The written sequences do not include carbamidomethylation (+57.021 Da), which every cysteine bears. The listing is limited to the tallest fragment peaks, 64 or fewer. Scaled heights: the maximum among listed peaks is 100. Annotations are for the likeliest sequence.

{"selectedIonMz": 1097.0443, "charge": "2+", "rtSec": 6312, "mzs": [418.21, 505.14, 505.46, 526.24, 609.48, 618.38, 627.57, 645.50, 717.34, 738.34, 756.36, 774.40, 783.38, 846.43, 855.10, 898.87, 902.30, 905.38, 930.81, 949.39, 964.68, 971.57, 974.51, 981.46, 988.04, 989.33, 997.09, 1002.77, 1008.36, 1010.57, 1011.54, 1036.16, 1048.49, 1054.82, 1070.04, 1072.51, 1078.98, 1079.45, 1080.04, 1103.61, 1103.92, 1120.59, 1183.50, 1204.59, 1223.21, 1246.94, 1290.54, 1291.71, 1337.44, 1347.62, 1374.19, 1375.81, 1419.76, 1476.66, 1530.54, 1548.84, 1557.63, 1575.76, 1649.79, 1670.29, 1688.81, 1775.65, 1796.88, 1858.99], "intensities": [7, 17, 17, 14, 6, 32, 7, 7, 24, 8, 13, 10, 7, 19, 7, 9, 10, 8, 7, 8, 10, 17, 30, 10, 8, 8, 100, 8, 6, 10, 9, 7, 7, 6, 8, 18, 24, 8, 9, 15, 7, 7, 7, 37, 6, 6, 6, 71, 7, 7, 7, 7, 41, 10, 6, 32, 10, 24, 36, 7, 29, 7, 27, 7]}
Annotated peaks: y4 418.21; y5 505.14; b5-H2O 526.24; y6 618.38; b6 645.50; y7 717.34; b7-H2O 756.36; b7 774.40; y8 846.43; y16++ 898.87; b8 902.30; b9-H2O 971.57; y9 974.51; y18-H2O++ 988.04; b9 989.33; y18++ 997.09; b10-H2O 1072.51; y10 1103.61; y11 1204.59; y12 1291.71; b12 1347.62; y13 1419.76; b13 1476.66; y14 1548.84; b14-H2O 1557.63; b14 1575.76; y15 1649.79; b15 1688.81; y16 1796.88; b17-H2O 1858.99
Leading candidate: EAPVFTEQSTEQEVLSTGIK
Match confidence: 0.99
Close rivals: nothing close
Calculated monoisotopic mass: 2192.0849 Da | Intensity explained: 71% | Protein match: ATP synthase subunit beta (AB1Y20_021215, A0AB34JI36) | Location: 145-164 | Taxon: Prymnesium parvum | Residues whose order the peaks leave open: E1-A2, P3-V4, T17-K20

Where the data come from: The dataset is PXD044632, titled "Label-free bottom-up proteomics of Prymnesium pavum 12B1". Sample origin: Prymnesium parvum. Sample details: strain: 12B1; material: lyophilized cell pellet; extract: tryptic peptides (urea/SDS lysate). Protease used: trypsin. Fragment spectra were generated by CID and measured on Orbitrap Fusion. Low-resolution MS/MS; allow 0.5 m/z on fragment masses.